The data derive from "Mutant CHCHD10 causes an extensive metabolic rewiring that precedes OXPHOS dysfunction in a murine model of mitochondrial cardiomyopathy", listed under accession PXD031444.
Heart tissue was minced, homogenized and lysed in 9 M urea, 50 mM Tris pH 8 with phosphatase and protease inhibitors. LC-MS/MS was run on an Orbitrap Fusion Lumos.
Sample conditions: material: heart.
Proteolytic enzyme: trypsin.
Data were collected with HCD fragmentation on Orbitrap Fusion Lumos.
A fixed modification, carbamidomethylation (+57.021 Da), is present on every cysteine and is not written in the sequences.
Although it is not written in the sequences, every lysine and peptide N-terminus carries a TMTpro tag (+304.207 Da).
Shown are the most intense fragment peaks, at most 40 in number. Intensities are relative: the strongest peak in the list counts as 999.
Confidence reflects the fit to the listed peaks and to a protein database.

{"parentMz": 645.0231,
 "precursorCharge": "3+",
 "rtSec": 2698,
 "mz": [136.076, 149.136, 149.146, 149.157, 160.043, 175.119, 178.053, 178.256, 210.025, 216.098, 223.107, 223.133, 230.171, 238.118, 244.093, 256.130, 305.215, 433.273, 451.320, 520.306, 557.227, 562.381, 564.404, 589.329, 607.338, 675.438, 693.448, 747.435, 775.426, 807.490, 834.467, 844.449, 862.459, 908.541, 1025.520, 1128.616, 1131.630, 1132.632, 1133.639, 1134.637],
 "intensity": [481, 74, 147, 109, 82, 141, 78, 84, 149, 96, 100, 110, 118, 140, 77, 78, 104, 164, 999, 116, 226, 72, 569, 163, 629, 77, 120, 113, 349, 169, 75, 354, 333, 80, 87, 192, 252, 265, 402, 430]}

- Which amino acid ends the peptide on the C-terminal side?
  K, lysine.

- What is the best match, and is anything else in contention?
  QSSPASYTNELK
Est. probability: 99%
Also possible: none

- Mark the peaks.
  imm. Y (136.076), TN internal (216.098), SPA-18 internal (238.118), NE internal (244.093), SPA internal (256.130), cleaved tag (305.215), b1 (433.273), y1 (451.320), b2 (520.306), y2 (564.404), b3-18 (589.329), b3 (607.338), y3-18 (675.438), y3 (693.448), a5 (747.435), b5 (775.426), y4 (807.490), a6 (834.467), b6-18 (844.449), b6 (862.459), y5 (908.541), b7 (1025.520)

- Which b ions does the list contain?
  b1, b2, b3, b5, b6 and b7.

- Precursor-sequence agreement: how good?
  Computed m/z 645.0223, giving +1.3 ppm error.

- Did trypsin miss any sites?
  Count: 0.